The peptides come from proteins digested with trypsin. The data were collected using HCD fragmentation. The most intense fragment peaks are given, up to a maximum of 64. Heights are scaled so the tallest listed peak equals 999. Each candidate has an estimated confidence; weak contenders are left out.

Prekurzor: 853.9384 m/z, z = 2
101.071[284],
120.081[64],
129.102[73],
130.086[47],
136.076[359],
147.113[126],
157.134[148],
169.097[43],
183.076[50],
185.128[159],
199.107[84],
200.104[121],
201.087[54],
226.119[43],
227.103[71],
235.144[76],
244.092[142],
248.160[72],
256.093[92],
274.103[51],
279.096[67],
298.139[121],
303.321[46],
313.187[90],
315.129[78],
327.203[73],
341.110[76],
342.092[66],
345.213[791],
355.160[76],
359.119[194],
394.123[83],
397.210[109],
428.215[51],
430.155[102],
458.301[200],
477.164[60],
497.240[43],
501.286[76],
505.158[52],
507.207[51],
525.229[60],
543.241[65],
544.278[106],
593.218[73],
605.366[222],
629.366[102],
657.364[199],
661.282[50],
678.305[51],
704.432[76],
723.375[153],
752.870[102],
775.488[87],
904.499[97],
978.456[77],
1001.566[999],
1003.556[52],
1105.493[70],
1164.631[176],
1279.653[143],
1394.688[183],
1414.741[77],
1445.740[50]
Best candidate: IAQDDYPEAVFLPTK
P(correct): 0.99
Mods: none; Chemical formula: C79H119N17O25; Calculated monoisotopic mass: 1705.8563 Da; Backbone bonds with an ion: 11 of 14; Observed mass: 1705.862 Da; Termini: one end was not made by the enzyme; Residues whose order the peaks leave open: I1-A2, P7-A9
Fragment annotation:
  101.071 imm. Q
  120.081 imm. F
  129.102 y1-H2O
  130.086 y1-NH3
  136.076 imm. Y
  147.113 y1
  157.134 a2
  183.076 EA-H2O internal
  185.128 b2
  199.107 PT internal
  200.104 AQ internal
  201.087 EA internal
  227.103 PE internal
  244.092 QD internal
  248.160 y2
  279.096 DY internal
  298.139 PEA internal
  313.187 b3
  315.129 AQD internal
  327.203 y3-H2O
  345.213 y3
  359.119 QDD internal
  394.123 DDY internal
  397.210 PEAV internal
  428.215 b4
  430.155 AQDD internal
  458.301 y4
  501.286 y9^2+
  525.229 b5-H2O
  543.241 b5
  544.278 PEAVF internal
  605.366 y5
  657.364 PEAVFL internal
  704.432 y6
  752.870 y13-H2O^2+
  1001.566 y9
  1164.631 y10
  1279.653 y11
  1394.688 y12